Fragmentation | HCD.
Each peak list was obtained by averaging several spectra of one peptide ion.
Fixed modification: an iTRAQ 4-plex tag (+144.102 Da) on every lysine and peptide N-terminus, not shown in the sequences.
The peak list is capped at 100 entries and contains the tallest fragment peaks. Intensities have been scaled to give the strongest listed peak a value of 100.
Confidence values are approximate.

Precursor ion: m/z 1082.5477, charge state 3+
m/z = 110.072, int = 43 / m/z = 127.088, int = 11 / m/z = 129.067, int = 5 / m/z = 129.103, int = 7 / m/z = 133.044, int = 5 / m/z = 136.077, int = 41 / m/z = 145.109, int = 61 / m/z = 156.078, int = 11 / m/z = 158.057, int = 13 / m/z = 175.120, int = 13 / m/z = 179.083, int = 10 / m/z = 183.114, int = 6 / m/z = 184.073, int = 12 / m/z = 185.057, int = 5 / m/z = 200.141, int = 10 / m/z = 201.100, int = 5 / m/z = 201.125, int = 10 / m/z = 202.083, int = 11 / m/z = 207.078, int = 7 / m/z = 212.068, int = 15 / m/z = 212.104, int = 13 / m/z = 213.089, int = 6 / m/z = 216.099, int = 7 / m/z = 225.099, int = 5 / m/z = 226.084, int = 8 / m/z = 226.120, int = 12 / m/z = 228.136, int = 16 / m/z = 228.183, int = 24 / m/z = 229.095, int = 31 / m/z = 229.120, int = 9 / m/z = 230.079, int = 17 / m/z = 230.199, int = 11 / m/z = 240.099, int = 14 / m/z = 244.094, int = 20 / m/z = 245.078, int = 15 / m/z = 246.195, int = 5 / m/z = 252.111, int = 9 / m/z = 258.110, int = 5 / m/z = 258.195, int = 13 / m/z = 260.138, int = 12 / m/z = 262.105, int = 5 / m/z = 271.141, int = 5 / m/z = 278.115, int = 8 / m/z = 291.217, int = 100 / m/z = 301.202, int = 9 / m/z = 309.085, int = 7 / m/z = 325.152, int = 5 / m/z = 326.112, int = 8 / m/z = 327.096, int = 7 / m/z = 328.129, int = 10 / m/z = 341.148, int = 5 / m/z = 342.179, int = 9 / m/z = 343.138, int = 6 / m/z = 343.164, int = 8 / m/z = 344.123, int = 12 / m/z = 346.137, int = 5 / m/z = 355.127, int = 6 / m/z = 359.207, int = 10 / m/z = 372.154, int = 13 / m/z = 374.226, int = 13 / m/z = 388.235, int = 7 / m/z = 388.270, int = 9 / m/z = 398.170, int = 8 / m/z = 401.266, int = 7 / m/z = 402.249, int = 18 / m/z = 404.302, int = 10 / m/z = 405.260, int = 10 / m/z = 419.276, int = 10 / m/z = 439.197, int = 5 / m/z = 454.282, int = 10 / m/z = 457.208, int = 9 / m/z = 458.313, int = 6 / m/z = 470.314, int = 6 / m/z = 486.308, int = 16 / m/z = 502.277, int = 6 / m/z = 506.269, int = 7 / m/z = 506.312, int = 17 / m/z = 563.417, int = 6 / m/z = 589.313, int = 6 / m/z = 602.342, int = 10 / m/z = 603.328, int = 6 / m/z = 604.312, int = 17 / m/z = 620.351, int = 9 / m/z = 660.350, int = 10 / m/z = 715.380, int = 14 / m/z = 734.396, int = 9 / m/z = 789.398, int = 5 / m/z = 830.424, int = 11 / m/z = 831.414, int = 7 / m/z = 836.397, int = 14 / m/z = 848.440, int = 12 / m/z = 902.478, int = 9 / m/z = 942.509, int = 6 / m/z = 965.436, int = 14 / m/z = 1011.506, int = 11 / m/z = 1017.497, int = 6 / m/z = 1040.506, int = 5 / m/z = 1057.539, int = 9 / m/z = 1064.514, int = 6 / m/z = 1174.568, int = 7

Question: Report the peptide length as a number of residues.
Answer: 24 amino acid residues.

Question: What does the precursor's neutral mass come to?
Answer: Neutral mass: 3244.621 Da; formula: (m/z − 1.00728) × 3.

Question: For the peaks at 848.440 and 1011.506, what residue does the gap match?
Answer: Subtraction gives 163.066, which matches the residue mass of tyrosine (Y) (163.063).

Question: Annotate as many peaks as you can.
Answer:
| m/z | ion |
|---|---|
| 291.217 | y1 |
| 145.109 | cleaved tag |
| 136.077 | imm. Y |
| 402.249 | y2-NH3 |
| 506.312 | y3 |
| 486.308 | b3 |
| 715.380 | b5 |
| 258.195 | b1 |
| 848.440 | y6 |
| 344.123 | internal DNN |
| 230.199 | a1 |
| 830.424 | y6-H2O |
| 1011.506 | y7 |
| 419.276 | y2 |
| 602.342 | y4-H2O |
| 734.396 | y5 |
| 1057.539 | b8 |
| 620.351 | y4 |
| 342.179 | internal NNI |
| 457.208 | internal IDNN |
| 343.164 | internal IDN |
| 831.414 | y6-NH3 |
| 1174.568 | y8 |
| 401.266 | y2-H2O |
| 458.313 | a3 |
| 502.277 | internal NKD |
| 603.328 | y4-NH3 |
| 343.138 | internal NNN |
| 942.509 | b7 |
| 1040.506 | b8-NH3 |

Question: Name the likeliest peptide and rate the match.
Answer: LDIDNNIDIEGTNKDIYYNNNSQK (99%)